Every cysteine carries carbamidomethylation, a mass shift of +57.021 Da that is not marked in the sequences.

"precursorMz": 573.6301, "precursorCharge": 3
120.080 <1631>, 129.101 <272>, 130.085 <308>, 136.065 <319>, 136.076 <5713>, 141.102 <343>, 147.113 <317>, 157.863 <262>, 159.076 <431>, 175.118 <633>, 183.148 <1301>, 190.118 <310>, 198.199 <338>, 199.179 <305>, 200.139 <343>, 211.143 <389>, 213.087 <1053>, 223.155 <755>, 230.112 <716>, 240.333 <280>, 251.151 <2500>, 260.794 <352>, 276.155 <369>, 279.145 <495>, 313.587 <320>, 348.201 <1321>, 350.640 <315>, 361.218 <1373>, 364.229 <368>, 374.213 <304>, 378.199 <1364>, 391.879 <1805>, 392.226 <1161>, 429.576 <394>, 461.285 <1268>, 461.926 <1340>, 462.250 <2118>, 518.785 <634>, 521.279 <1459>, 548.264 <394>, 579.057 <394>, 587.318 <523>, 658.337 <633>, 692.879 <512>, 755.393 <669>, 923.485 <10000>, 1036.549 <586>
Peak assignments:
175.118 y1 +R
374.213 y3 +QA
521.279 y4 +F
658.337 y5 +H
755.393 y6 +P
378.199 y6^2
923.485 y8 +PA
462.250 y8^2
1036.549 y9 +L
518.785 y9^2
587.318 y10^2 +H
461.926 y12^3 +PI
183.148 int PI-28
211.143 int PI
223.155 int IH-28
251.151 int IH
348.201 int PIH
461.285 int PIHL
120.080 imm F
136.076 imm Y
Assignment: DGYPIHLPAPHFQAR 99%
Chemical formula: C80H115N23O20
Cleavages seen: 9 of 14
Organism: Trichoplusia ni
Neutral mass: 1717.868 Da
Order taken from the database: D1-Y3, P4-I5, P8-A9, Q13-A14

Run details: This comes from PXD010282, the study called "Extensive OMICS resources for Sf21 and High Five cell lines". Organisms in this study: Spodoptera frugiperda and Trichoplusia ni. The sample: strain: High Five; material: cells; extract: tryptic peptides, high pH reversed-phase prefractionated; method: MaxQuant Andromeda peak list, HCD FTMS. Protease used: trypsin. Processing: isotope clusters collapsed and converted to charge 1; other peaks left as measured.